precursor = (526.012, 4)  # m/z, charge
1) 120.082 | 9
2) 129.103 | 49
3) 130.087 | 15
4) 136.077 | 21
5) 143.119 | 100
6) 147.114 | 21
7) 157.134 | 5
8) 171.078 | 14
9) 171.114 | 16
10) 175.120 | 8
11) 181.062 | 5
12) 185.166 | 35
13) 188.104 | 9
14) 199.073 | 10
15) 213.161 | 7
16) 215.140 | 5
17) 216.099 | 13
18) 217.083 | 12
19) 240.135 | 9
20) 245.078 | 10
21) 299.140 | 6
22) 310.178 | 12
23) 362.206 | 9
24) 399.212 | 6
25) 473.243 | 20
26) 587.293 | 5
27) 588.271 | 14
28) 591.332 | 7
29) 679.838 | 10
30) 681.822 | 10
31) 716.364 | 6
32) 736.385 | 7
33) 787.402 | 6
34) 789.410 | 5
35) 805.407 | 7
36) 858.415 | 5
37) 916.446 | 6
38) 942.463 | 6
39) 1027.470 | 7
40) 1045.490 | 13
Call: GLNTDELGQKEEAKN(+0.98)YYK - 0.99
PTMs: deamidation on N15; Calculated monoisotopic mass: 2100.0011 Da; Intensity explained: 72%; Bonds covered: 13 of 17; Protein match: Spartin (SPART, Q8N0X7)
Identified fragments:
129.103: y1-18
130.087: y1-17
136.077: imm Y
143.119: a2
147.114: y1
171.114: b2
188.104: internal-NT-28
199.073: internal-TD-18
216.099: internal-NT
217.083: internal-TD
245.078: internal-DE
310.178: y2
473.243: y3
587.293: y9(2+)
588.271: y4
679.838: y11(2+)
716.364: y5
736.385: y12(2+)
787.402: y6
858.415: y14(2+)
916.446: y7
1027.470: y8-18
1045.490: y8

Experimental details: Taxon: Homo sapiens. Digested with trypsin. Fragmentation was carried out by HCD.